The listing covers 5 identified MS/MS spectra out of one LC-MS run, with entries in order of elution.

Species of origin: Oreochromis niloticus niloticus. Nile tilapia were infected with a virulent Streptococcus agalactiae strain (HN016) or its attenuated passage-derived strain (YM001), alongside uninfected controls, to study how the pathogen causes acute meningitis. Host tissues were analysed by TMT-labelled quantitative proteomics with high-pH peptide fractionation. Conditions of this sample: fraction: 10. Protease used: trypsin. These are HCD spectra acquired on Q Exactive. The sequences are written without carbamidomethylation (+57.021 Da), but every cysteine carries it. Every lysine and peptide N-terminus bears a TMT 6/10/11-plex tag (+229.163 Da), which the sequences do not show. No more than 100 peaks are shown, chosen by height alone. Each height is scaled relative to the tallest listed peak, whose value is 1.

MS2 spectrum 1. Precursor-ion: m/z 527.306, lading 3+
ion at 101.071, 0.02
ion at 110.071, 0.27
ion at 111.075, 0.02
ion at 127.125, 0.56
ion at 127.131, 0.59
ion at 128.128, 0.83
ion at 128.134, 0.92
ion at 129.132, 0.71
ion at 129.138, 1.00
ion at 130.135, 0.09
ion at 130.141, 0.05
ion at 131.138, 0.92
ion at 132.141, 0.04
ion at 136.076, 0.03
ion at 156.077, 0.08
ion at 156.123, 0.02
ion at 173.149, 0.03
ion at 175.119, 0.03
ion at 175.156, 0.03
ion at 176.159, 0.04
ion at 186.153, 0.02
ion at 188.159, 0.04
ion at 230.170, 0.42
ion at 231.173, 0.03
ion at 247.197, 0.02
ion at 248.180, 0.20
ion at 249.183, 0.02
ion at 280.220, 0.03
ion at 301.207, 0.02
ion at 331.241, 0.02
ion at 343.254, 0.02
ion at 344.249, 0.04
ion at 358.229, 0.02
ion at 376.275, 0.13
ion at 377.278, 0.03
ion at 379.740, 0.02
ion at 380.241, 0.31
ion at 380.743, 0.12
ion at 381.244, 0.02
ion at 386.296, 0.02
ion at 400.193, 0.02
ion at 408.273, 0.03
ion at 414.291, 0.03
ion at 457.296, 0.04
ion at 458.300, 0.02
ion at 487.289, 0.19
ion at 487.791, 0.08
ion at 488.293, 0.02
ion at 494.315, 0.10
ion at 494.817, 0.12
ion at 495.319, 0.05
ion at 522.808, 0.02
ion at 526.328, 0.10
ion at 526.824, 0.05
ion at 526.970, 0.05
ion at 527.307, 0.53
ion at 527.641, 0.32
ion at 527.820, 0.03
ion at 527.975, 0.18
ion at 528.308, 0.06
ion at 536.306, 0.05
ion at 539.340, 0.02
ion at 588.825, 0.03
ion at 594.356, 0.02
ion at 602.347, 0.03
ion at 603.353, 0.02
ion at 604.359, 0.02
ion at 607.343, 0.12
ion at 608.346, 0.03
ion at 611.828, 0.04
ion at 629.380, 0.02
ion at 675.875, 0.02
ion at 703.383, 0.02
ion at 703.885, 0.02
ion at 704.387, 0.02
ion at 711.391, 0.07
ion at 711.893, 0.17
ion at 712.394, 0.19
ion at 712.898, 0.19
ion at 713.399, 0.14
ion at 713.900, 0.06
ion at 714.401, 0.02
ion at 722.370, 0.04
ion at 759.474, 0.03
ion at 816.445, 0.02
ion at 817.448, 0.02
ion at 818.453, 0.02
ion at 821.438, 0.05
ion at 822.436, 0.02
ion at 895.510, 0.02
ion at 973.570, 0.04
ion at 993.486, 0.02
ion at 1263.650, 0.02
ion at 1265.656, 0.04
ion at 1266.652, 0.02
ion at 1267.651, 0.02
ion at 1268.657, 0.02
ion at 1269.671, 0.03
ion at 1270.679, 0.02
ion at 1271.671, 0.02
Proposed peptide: KGDVDACK
Certainty: 0.99
Fragment matches:
- 127.13: tag reporter
- 127.13: tag reporter
- 128.13: tag reporter
- 128.13: tag reporter
- 129.13: tag reporter
- 129.14: tag reporter
- 130.14: tag reporter
- 130.14: tag reporter
- 131.14: tag reporter
- 132.14: tag reporter isotope
- 230.17: tag ion
- 231.17: tag ion isotope
- 376.28: y1+
- 377.28: y1+ isotope
- 380.24: b3++
- 380.74: b3++ isotope
- 381.24: b3++ 2nd isotope
- 487.29: b5++
- 487.79: b5++ isotope
- 488.29: b5++ 2nd isotope
- 522.81: b6++
- 527.31: precursor+++
- 527.64: precursor+++ isotope
- 527.98: precursor+++ 2nd isotope
- 528.31: precursor+++ 3rd isotope
- 536.31: y2+
- 607.34: y3+
- 608.35: y3+ isotope
- 722.37: y4+
- 759.47: b3+
- 821.44: y5+
- 822.44: y5+ isotope
- 973.57: b5+
- 993.49: y7+

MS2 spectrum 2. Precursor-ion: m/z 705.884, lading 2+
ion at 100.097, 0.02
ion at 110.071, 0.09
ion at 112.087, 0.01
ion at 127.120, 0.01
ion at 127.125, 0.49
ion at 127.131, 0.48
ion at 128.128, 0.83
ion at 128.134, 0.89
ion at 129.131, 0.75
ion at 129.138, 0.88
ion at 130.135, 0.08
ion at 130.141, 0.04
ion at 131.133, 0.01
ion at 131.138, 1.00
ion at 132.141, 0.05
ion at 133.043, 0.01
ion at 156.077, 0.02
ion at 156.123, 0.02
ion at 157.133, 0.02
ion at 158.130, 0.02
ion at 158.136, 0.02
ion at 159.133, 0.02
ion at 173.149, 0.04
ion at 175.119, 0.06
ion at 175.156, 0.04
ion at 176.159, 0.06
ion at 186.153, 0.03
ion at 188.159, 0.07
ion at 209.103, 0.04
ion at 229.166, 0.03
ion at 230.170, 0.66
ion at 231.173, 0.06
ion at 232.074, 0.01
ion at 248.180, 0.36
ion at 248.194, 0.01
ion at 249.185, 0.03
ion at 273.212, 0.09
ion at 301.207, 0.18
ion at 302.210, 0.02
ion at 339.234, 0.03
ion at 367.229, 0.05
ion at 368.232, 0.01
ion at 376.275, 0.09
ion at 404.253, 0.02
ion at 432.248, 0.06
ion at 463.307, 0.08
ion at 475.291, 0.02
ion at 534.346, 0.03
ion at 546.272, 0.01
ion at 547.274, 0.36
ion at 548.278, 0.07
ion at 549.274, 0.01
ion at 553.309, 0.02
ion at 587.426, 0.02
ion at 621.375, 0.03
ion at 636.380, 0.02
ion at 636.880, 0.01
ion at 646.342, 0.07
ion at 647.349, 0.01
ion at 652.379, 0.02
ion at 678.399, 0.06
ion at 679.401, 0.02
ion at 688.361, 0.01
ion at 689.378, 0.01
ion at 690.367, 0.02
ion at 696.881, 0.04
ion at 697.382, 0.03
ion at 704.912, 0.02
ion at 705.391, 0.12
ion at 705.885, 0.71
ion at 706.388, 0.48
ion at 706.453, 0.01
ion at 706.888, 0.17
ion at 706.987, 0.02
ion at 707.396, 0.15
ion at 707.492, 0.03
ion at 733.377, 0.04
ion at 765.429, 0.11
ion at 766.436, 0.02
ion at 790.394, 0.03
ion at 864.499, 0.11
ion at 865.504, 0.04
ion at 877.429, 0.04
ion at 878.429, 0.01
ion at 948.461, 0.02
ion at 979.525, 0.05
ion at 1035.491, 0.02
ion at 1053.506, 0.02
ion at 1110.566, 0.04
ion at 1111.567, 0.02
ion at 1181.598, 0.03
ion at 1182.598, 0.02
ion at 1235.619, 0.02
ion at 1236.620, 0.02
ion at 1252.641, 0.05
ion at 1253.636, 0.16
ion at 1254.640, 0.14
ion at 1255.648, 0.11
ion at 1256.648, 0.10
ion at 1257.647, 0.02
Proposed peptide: AMDVSGSASK
Certainty: 0.99
Fragment matches:
- 127.12: tag reporter
- 127.13: tag reporter
- 127.13: tag reporter
- 128.13: tag reporter
- 128.13: tag reporter
- 129.13: tag reporter
- 129.14: tag reporter
- 130.14: tag reporter
- 130.14: tag reporter
- 131.13: tag reporter
- 131.14: tag reporter
- 132.14: tag reporter isotope
- 230.17: tag ion
- 231.17: tag ion isotope
- 273.21: a1+
- 301.21: b1+
- 302.21: b1+ isotope
- 376.28: y1+
- 404.25: a2+
- 432.25: b2+
- 463.31: y2+
- 534.35: y3+
- 547.27: b3+
- 548.28: b3+ isotope
- 621.38: y4+
- 646.34: b4+
- 647.35: b4+ isotope
- 678.40: y5+
- 679.40: y5+ isotope
- 696.88: precursor-H2O++
- 697.38: precursor-H2O++ isotope
- 705.89: precursor++
- 706.39: precursor++ isotope
- 706.89: precursor++ 2nd isotope
- 707.40: precursor++ 3rd isotope
- 733.38: b5+
- 765.43: y6+
- 766.44: y6+ isotope
- 790.39: b6+
- 864.50: y7+
- 865.50: y7+ isotope
- 877.43: b7+
- 878.43: b7+ isotope
- 948.46: b8+
- 979.53: y8+
- 1035.49: b9+
- 1110.57: y9+
- 1111.57: y9+ isotope

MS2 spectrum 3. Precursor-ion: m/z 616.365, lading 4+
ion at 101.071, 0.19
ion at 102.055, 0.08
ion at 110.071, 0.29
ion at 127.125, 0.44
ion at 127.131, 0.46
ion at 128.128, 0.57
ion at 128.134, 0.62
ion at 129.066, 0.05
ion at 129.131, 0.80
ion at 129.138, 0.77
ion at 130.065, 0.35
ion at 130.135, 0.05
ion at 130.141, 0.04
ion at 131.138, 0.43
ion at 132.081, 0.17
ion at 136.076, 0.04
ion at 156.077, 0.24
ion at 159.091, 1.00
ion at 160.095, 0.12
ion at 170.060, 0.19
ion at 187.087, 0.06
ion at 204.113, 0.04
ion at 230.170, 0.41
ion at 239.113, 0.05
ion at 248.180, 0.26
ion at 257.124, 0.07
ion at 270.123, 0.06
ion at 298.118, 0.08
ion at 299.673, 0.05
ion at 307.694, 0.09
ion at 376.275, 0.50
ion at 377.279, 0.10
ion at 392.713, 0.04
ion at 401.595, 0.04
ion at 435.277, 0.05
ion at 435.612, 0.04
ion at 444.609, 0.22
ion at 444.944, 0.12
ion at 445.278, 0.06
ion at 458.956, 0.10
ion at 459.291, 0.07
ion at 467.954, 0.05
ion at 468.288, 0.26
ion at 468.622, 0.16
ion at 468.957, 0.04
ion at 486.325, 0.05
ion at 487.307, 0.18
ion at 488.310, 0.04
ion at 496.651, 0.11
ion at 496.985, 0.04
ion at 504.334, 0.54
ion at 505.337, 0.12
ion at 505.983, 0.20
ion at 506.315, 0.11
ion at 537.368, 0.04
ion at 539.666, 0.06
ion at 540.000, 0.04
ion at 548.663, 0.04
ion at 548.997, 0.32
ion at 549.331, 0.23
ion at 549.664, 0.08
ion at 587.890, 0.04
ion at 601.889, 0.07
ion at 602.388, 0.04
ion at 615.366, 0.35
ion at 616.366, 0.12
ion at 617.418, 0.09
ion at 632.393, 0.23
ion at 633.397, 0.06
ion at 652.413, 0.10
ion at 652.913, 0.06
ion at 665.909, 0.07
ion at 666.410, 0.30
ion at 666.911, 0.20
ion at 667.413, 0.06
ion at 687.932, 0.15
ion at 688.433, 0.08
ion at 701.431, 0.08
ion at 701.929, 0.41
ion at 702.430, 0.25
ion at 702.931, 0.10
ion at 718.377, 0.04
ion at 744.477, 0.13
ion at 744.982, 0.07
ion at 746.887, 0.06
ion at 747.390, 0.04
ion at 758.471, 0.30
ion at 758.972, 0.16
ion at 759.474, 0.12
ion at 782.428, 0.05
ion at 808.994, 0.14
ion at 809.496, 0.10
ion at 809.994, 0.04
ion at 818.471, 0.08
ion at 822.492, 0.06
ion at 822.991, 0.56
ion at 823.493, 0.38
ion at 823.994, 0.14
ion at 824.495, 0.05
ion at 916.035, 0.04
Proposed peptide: KKEEEALEWQQK
Certainty: 0.99
Fragment matches:
- 101.07: immonium Q
- 102.06: immonium E
- 127.13: tag reporter
- 127.13: tag reporter
- 128.13: tag reporter
- 128.13: tag reporter
- 129.13: tag reporter
- 129.14: tag reporter
- 130.14: tag reporter
- 130.14: tag reporter
- 131.14: tag reporter
- 159.09: immonium W
- 160.10: immonium W isotope
- 230.17: tag ion
- 257.12: int(QQ)
- 376.28: y1+
- 377.28: y1+ isotope
- 401.60: b4+++
- 444.61: b5+++
- 444.94: b5+++ isotope
- 445.28: b5+++ 2nd isotope
- 468.29: b6+++
- 468.62: b6+++ isotope
- 468.96: b6+++ 2nd isotope
- 486.33: y2-H2O+
- 487.31: y2-NH3+
- 488.31: y2-NH3+ isotope
- 504.33: y2+
- 505.34: y2+ isotope
- 505.98: b7+++
- 506.32: b7+++ isotope
- 537.37: b3++
- 549.00: b8+++
- 549.33: b8+++ isotope
- 549.66: b8+++ 2nd isotope
- 601.89: b4++
- 602.39: b4++ isotope
- 616.37: precursor++++
- 632.39: y3+
- 633.40: y3+ isotope
- 666.41: b5++
- 666.91: b5++ isotope
- 667.41: b5++ 2nd isotope
- 701.93: b6++
- 702.43: b6++ isotope
- 702.93: b6++ 2nd isotope
- 758.47: b7++
- 758.97: b7++ isotope
- 759.47: b7++ 2nd isotope
- 818.47: y4+
- 822.99: b8++
- 823.49: b8++ isotope
- 823.99: b8++ 2nd isotope
- 824.50: b8++ 3rd isotope
- 916.04: b9++

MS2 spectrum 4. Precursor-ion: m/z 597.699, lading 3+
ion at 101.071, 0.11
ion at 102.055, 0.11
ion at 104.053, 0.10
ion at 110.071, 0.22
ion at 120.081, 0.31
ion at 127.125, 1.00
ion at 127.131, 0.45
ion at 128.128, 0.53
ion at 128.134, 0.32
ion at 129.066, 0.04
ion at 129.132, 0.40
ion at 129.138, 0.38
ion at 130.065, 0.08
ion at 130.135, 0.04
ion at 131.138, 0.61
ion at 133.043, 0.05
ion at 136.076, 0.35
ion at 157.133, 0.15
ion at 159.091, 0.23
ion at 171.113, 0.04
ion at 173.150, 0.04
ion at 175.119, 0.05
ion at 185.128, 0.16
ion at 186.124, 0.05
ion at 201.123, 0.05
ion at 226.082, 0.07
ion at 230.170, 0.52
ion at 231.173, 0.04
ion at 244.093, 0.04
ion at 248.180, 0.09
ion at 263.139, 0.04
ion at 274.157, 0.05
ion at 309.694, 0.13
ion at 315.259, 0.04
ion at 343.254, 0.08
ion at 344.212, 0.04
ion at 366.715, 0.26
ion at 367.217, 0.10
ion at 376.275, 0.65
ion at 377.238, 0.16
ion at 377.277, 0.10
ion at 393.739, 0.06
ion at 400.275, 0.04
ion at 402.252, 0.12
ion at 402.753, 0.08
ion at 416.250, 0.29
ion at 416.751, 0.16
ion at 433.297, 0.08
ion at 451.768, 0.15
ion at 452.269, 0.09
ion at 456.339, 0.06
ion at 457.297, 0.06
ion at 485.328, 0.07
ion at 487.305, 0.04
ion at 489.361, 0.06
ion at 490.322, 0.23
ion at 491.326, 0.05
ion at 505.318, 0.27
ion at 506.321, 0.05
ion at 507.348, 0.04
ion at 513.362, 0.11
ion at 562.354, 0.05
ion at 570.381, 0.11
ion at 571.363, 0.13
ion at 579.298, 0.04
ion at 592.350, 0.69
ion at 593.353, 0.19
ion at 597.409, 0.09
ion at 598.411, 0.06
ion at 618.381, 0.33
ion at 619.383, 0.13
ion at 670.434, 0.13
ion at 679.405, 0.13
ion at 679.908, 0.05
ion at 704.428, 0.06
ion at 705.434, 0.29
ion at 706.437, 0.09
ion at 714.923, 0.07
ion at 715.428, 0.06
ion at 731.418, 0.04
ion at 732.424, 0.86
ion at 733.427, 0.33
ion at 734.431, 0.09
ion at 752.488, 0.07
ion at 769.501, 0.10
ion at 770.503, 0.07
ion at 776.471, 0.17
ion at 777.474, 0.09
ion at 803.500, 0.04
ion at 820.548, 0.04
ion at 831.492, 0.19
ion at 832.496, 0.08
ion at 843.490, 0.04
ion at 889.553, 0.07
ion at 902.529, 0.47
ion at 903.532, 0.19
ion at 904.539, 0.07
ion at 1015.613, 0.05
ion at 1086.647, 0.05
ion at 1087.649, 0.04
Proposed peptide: FLQNVALALSEK
Certainty: 0.99
Fragment matches:
- 101.07: immonium Q
- 102.06: immonium E
- 120.08: immonium F
- 127.13: tag reporter
- 127.13: tag reporter
- 128.13: tag reporter
- 128.13: tag reporter
- 129.13: tag reporter
- 129.14: tag reporter
- 130.14: tag reporter
- 131.14: tag reporter
- 157.13: int(AL-CO)
- 171.11: int(VA)
- 185.13: int(AL)
- 201.12: int(LS)
- 230.17: tag ion
- 231.17: tag ion isotope
- 344.21: y4-H2O++
- 376.28: y1+
- 377.24: b1+
- 377.28: y1+ isotope
- 487.31: y2-H2O+
- 490.32: b2+
- 491.33: b2+ isotope
- 505.32: y2+
- 506.32: y2+ isotope
- 592.35: y3+
- 593.35: y3+ isotope
- 618.38: b3+
- 619.38: b3+ isotope
- 704.43: a4+
- 705.43: y4+
- 706.44: y4+ isotope
- 732.42: b4+
- 733.43: b4+ isotope
- 734.43: b4+ 2nd isotope
- 776.47: y5+
- 777.47: y5+ isotope
- 803.50: a5+
- 831.49: b5+
- 832.50: b5+ isotope
- 889.55: y6+
- 902.53: b6+
- 903.53: b6+ isotope
- 904.54: b6+ 2nd isotope
- 1015.61: b7+
- 1086.65: b8+
- 1087.65: b8+ isotope

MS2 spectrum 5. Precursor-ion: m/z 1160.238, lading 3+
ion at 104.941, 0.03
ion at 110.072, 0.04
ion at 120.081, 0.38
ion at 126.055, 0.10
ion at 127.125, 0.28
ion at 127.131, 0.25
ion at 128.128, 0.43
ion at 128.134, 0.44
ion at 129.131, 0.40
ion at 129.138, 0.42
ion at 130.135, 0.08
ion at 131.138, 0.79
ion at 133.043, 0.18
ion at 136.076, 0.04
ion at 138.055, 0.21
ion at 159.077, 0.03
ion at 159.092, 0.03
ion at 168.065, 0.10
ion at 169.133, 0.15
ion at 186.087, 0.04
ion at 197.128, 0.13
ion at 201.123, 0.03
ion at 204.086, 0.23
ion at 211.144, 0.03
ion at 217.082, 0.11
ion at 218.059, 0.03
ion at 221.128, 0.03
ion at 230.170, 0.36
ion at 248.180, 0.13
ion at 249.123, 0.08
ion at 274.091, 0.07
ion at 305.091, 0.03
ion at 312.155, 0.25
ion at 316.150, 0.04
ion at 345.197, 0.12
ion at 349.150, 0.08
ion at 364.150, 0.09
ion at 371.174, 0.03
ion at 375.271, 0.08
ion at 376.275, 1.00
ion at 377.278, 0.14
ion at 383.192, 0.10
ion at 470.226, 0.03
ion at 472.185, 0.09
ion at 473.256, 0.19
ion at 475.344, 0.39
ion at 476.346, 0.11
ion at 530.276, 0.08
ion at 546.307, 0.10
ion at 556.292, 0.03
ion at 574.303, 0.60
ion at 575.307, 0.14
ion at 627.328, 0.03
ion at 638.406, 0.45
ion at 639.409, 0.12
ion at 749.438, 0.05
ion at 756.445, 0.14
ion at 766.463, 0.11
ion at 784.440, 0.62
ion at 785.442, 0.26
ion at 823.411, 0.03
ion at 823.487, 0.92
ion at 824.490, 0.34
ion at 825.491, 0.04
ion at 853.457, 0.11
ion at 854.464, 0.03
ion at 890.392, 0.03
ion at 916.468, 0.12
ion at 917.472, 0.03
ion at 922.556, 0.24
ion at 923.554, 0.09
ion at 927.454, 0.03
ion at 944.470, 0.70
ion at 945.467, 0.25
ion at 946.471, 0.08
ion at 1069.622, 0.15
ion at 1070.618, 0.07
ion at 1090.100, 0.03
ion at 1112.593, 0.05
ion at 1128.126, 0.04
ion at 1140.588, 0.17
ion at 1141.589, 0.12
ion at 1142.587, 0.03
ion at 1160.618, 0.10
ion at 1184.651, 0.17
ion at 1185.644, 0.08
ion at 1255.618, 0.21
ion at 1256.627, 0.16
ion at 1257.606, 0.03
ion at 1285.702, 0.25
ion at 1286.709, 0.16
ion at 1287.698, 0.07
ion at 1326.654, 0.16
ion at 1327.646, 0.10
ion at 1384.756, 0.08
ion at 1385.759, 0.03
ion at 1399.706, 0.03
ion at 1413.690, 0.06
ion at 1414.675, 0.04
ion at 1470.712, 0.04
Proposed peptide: DQTPICPVDASGCFTSEVTDFVGQYVK
Certainty: 0.99
Fragment matches:
- 120.08: immonium F
- 127.13: tag reporter
- 127.13: tag reporter
- 128.13: tag reporter
- 128.13: tag reporter
- 129.13: tag reporter
- 129.14: tag reporter
- 130.14: tag reporter
- 131.14: tag reporter
- 133.04: immonium C(cam)
- 136.08: immonium Y
- 159.08: int(AS)
- 169.13: int(PV-CO)
- 186.09: int(GQ)
- 197.13: int(PV)
- 201.12: int(VT)
- 211.14: int(PI)
- 217.08: int(SE)
- 218.06: int(GC)
- 221.13: int(FT-CO)
- 230.17: tag ion
- 249.12: int(FT)
- 305.09: int(SGC)
- 312.16: int(PVD)
- 316.15: int(SEV)
- 345.20: b1+
- 349.15: int(GQY)
- 364.15: int(TDF)
- 371.17: int(PIC)
- 376.28: y1+
- 377.28: y1+ isotope
- 383.19: int(PVDA)
- 470.23: int(PVDAS)
- 472.19: int(CPVD)
- 473.26: b2+
- 475.34: y2+
- 476.35: y2+ isotope
- 546.31: a3+
- 556.29: b3-H2O+
- 574.30: b3+
- 575.31: b3+ isotope
- 638.41: y3+
- 639.41: y3+ isotope
- 749.44: y4-NH3+
- 756.45: a5+
- 766.46: y4+
- 784.44: b5+
- 785.44: b5+ isotope
- 823.49: y5+
- 824.49: y5+ isotope
- 825.49: y5+ 2nd isotope
- 916.47: y14-NH3++
- 922.56: y6+
- 923.55: y6+ isotope
- 944.47: b6+
- 945.47: b6+ isotope
- 946.47: b6+ 2nd isotope
- 1069.62: y7+
- 1070.62: y7+ isotope
- 1112.59: a8+
- 1140.59: b8+
- 1141.59: b8+ isotope
- 1142.59: b8+ 2nd isotope
- 1184.65: y8+
- 1185.64: y8+ isotope
- 1255.62: b9+
- 1256.63: b9+ isotope
- 1285.70: y9+
- 1286.71: y9+ isotope
- 1326.65: b10+
- 1327.65: b10+ isotope
- 1384.76: y10+
- 1385.76: y10+ isotope
- 1413.69: b11+
- 1470.71: b12+